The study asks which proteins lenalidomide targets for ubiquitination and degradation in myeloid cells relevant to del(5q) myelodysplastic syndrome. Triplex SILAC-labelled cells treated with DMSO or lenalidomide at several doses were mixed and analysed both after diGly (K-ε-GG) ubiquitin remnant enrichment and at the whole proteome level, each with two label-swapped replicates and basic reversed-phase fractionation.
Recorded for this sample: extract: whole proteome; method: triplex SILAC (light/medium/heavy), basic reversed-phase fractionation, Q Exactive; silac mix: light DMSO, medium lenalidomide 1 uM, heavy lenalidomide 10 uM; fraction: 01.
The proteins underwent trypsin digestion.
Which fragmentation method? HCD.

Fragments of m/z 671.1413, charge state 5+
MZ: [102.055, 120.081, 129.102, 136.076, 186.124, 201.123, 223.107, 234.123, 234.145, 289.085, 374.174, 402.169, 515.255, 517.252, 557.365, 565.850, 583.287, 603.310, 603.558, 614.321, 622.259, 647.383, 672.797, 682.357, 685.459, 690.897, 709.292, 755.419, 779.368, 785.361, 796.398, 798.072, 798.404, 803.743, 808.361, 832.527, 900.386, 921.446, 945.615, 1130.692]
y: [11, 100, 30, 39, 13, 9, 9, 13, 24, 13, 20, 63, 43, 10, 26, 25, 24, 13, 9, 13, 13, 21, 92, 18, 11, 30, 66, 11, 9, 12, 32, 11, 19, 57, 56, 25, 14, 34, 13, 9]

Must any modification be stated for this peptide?
No modification to report.

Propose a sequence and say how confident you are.
#1 GKYYAVNFPMRDGIDDESYGQIFKPIISK, 99%

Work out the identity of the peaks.
102.06 E immonium, 120.08 F immonium, 129.10 y1-H2O+, 136.08 Y immonium, 186.12 b2+, 201.12 int IS, 234.15 y2+, 557.37 y5+, 565.85 y10++, 583.29 b5+, 647.38 y11++, 682.36 b6+, 685.46 y6+, 690.90 y12++, 755.42 y13++, 779.37 b7-NH3+, 796.40 b7+, 803.74 y21+++, 832.53 y7+, 945.62 y8+, 1130.69 y10+

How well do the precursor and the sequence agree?
Expected m/z 671.1402; deviation +1.7 ppm.

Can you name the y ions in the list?
y2, y5, y6, y7, y8, y10, y11, y12, y13 and y21.

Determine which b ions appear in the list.
b2, b5, b6 and b7.